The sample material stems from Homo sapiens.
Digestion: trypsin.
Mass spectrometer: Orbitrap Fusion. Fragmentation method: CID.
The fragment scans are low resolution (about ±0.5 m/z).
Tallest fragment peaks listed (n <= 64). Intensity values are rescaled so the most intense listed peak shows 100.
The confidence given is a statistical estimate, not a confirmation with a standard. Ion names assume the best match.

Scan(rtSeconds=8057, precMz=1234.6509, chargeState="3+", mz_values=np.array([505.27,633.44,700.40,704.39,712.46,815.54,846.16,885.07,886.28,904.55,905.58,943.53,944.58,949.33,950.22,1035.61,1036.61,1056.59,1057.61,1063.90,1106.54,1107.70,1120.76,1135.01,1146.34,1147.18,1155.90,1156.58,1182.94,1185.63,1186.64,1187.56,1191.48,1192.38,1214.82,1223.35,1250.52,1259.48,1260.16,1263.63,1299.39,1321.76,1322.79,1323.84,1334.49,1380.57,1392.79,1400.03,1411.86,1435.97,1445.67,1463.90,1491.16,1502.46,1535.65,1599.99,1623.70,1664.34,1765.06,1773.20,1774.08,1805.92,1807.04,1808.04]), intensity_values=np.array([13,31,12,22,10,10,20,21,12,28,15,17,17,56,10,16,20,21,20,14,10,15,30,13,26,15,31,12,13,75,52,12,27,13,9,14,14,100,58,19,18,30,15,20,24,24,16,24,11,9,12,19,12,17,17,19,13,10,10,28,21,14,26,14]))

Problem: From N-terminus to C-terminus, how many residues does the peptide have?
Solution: Length: 29 residues.

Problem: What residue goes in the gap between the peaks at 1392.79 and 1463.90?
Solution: Observed 71.11, residue mass 71.04, matched to alanine (A).

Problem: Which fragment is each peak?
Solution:
| m/z | ion |
|---|---|
| 505.27 | y2 +EK(tmt) |
| 633.44 | y4 +GA |
| 704.39 | y5 +A |
| 904.55 | y7 +SL |
| 1035.61 | y8 +M |
| 1106.54 | y9 +A |
| 1321.76 | y12 +SGA |
| 1392.79 | y13 +A |
| 1463.90 | y14 +A |
| 1805.92 | y17 +PMN |
| 1146.34 | y19^2+ +K(tmt)Q |
| 1259.48 | y21^2+ +PE |
| 1323.84 | y22^2+ +E |
| 1380.57 | y23^2+ +L |
| 700.40 | b4 |
| 943.53 | b6 +NE |
| 1056.59 | b7 +L |
| 1185.63 | b8 +E |
| 1411.86 | b10 +PE |
| 885.07 | b11^2+ +K(tmt) |
| 949.33 | b12^2+ +Q |
| 1155.90 | b16^2+ |
| 1191.48 | b17^2+ +A |
| 1263.63 | b19^2+ +SG |
| 1334.49 | b21^2+ +AA |
| 1400.03 | b22^2+ +M |
| 905.58 | y7 M+1 |
| 1186.64 | b8 M+1 |
| 1322.79 | y12 M+1 |

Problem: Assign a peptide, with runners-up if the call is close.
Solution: (tmt)-EVELNELEPEK(tmt)QPMNAASGAAMSLAGAEK(tmt) (confidence 99%)

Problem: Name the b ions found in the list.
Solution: b4, b6, b7, b8, b10, b11, b12, b16, b17, b19, b21 and b22.

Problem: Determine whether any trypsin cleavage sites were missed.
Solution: 1: after K11.

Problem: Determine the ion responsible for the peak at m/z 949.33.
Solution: Ion b12^2+ is the peak at m/z 949.33: the first 12 residues (EVELNELEPEKQ), charge 2+.